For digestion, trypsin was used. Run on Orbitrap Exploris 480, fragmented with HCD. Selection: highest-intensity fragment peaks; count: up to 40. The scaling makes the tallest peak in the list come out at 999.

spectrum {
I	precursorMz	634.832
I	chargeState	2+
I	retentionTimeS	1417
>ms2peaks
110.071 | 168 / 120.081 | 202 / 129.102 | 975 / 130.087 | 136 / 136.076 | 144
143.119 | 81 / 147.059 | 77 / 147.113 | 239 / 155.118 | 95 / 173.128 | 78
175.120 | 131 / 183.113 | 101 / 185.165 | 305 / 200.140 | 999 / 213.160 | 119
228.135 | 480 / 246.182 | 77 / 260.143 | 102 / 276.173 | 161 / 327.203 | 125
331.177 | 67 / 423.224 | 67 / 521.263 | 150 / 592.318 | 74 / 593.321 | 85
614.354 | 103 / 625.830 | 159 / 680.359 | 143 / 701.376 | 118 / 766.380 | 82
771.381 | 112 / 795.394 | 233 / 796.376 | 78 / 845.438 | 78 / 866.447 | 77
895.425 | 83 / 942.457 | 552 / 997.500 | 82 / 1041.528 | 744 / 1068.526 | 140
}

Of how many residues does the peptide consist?
10 residues.

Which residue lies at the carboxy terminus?
Lysine (K)

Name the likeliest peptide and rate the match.
NIVFDEKFEK (99%)

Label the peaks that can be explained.
147.113 -> y_1+ +K, 423.224 -> y_3+ +FE, 680.359 -> y_5+ +EK, 795.394 -> y_6+ +D, 942.457 -> y_7+ +F, 1041.528 -> y_8+ +V, 521.263 -> y_8++, 228.135 -> b_2+ +NI, 327.203 -> b_3+ +V, 129.102 -> y_1-H2O+, 130.087 -> y_1-NH3+, 200.140 -> a_2+, 625.830 -> prec-H2O++, 185.165 -> int IV-CO, 213.160 -> int IV, 276.173 -> int KF, 120.081 -> immonium F

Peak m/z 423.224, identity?
m/z: 423.224 | Ion: y_3+ | Description: the last 3 residues (FEK), charge 1+